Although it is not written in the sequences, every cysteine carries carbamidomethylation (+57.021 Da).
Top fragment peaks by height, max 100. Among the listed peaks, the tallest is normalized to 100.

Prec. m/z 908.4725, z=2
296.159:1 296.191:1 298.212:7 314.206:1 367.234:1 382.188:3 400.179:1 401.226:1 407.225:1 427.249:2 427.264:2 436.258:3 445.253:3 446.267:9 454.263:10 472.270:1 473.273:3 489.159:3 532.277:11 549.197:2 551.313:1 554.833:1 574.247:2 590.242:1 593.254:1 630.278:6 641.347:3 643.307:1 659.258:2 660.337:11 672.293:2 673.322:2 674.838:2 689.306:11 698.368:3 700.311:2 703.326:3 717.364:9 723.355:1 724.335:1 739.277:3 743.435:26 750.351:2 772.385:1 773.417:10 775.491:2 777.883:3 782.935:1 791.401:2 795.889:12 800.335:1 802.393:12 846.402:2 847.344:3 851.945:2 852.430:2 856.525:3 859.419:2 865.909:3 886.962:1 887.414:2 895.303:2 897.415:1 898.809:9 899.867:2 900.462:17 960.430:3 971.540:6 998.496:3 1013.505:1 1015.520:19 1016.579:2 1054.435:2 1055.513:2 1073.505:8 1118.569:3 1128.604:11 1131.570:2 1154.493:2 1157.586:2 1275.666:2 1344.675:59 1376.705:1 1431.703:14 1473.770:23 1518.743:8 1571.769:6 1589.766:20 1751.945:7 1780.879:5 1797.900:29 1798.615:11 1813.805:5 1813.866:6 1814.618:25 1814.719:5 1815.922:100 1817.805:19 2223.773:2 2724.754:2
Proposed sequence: IIASSPEM[+15.9949]DLPTVSALR [firm, 99%]
Molecular formula: C78H134N20O27S
Calculated monoisotopic mass: 1814.9448 Da
Share of listed intensity explained: 29%
Bonds covered: 10 of 16
Protein: Pyrroline-5-carboxylate reductase 2 (PYCR2, Q17QJ7)
Assigned peaks: y12 = 1344.675; y7 = 743.435; y15 = 1589.766; y13 = 1431.703; b5-H2O = 454.263; y4 = 446.267; y14 = 1518.743; b10 = 1073.505; b3 = 298.212; y9 = 971.540; y15-H2O = 1571.769; y8 = 856.525; y10 = 1118.569; internal PEM[+15.9949]D = 489.159; b9 = 960.430; b7 = 698.368; y16^2+ = 851.945; b10-H2O = 1055.513; b5 = 472.270; b6-H2O = 551.313; b4-H2O = 367.234
Likely also present: VEDPTFLNQLQSGVNR (2+), giving y5 = 532.277; y6 = 660.337; b6 = 689.306; y7 = 773.417; b7 = 802.393; y9 = 1015.520; y10 = 1128.604; y11 = 1275.666; y13 = 1473.770

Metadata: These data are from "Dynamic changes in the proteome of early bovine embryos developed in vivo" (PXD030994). Origin (species): Bos taurus. The study follows proteome changes across preimplantation development of bovine embryos produced in vivo in superovulated, inseminated donor cows. Pools of embryos at successive stages (8-12 cell, morula, compact morula, blastocyst in these runs) were compared by label-free spectral counting, with pairwise comparisons between consecutive stages. Experimental condition: strain: Holstein (donor dams); material: pooled embryos; setting: developed in vivo; time: blastocyst. Enzyme: trypsin. Mass spectrometer: timsTOF Pro.